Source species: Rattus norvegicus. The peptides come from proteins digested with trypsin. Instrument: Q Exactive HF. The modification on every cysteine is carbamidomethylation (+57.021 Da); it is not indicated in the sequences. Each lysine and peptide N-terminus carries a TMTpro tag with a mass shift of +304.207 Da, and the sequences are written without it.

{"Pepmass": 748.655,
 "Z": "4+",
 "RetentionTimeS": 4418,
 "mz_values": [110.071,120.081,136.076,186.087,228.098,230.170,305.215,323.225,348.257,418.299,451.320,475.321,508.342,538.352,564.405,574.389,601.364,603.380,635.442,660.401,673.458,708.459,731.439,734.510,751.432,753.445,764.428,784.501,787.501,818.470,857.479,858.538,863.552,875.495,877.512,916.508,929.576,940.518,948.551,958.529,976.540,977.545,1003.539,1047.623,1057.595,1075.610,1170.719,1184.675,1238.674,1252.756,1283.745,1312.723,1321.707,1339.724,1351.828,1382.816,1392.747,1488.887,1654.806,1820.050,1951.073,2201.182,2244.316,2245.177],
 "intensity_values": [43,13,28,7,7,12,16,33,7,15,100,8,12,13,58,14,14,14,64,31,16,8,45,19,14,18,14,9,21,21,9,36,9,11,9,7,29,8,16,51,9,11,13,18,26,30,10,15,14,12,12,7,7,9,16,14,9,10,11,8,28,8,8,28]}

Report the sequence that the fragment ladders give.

A neutral mass of 2990.591 Da follows from the precursor at m/z 748.655 with charge 4+.

With water plus a proton (19.018) as the starting point, the y ladder from the C-terminus reads:
y1 451.320: +432.302 = K(+304.21)
y2 564.405: +113.085 = L/I
y3 635.442: +71.037 = A
y4 734.510: +99.068 = V
y5 863.552: +129.042 = E
From the last y ion to the intact peptide (MH+): 2128.05 = a gap, not read here

The b ladder begins at 1.007 (a proton) and is read from the N-terminus:
b1 418.299: +417.292 = L/I with the terminal +304.21
b2 475.321: +57.022 = G
b3 603.380: +128.059 = Q
b4 660.401: +57.021 = G
b5 731.439: +71.038 = A
b6 818.470: +87.031 = S
b7 875.495: +57.025 = G
b8 976.540: +101.045 = T
b9 1075.610: +99.070 = V
b10 1238.674: +163.064 = Y
b11 1339.724: +101.050 = T

Given the precursor mass, the b ion at 1339.724 and the y ion at 863.552 break bonds that are 789.33 apart: a gap, not read here

Combined: LGQGASGTVYT<gap 789.33>EVALK. These steps give only the mass of each gap. Read L as L or I.

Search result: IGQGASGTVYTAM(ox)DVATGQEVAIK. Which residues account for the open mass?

AM(ox)DVATGQ weighs 789.333, for the gap of 789.33.
Total: 2990.588 Da calculated, 2990.591 Da from the precursor.

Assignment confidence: secure
Ion assignments:
m/z 451.320: y1 +K
m/z 564.405: y2 +I
m/z 635.442: y3 +A
m/z 734.510: y4 +V
m/z 863.552: y5 +E
m/z 418.299: b1 +I
m/z 475.321: b2 +G
m/z 603.380: b3 +Q
m/z 660.401: b4 +G
m/z 731.439: b5 +A
m/z 818.470: b6 +S
m/z 875.495: b7 +G
m/z 976.540: b8 +T
m/z 1075.610: b9 +V
m/z 1238.674: b10 +Y
m/z 1339.724: b11 +T
m/z 857.479: b7-H2O
m/z 958.529: b8-H2O
m/z 1057.595: b9-H2O
m/z 1321.707: b11-H2O
m/z 1392.747: b12-H2O
m/z 1654.806: b14-H2O
m/z 948.551: a8
m/z 186.087: GQ internal
m/z 136.076: imm. Y
m/z 305.215: whole tag
m/z 977.545: b8 iso1